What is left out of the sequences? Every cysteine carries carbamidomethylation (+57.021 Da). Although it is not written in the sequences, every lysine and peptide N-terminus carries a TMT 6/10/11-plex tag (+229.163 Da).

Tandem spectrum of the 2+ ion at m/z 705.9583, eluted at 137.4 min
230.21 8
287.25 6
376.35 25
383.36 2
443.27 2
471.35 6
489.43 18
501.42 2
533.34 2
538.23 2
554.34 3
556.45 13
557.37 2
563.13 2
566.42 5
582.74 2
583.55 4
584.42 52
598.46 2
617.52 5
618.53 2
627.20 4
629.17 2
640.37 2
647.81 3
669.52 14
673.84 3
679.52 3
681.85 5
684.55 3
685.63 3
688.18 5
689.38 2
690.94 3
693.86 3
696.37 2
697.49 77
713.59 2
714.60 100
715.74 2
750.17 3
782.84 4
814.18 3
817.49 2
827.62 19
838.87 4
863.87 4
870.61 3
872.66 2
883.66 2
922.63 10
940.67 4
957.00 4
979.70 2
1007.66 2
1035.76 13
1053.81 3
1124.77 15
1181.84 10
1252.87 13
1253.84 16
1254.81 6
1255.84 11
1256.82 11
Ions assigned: 714.60 y4, 584.42 b4, 376.35 y1, 827.62 y5, 489.43 y2, 1124.77 y8, 669.52 a5, 556.45 a4, 1035.76 b8, 922.63 b7, 471.35 b3, 287.25 b1, 617.52 y3, 566.42 b4-H2O, 940.67 y6, 679.52 b5-H2O, 618.53 y3 13C, 715.74 y4 13C, 443.27 a3
Best candidate: GPSLIPQIK 0.99
Modifications: only the fixed ones
Formula: C60[13C]8H117N13[15N]2O16
Theoretical neutral mass: 1409.9012 Da
Error: +0.6 ppm
Bonds covered: 7 of 8
From protein: Enhancer of polycomb homolog 2 (EPC2, Q52LR7)
Residues: 187-195

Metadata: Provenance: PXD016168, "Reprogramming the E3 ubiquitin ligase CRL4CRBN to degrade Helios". The biological source of the sample is Homo sapiens. Sample conditions: run type: fraction series; strain: Jurkat; material: cells; health: T-cell acute lymphoblastic leukemia cell line; time: 4 hours; tmt channels: vehicle (DMSO) x3, ALV1 1 µM, ALV2 1 µM; fraction: 19. The proteins had been digested by trypsin. Which instrument and fragmentation? Orbitrap Fusion Lumos and CID. Fragment tolerance: 0.5 m/z.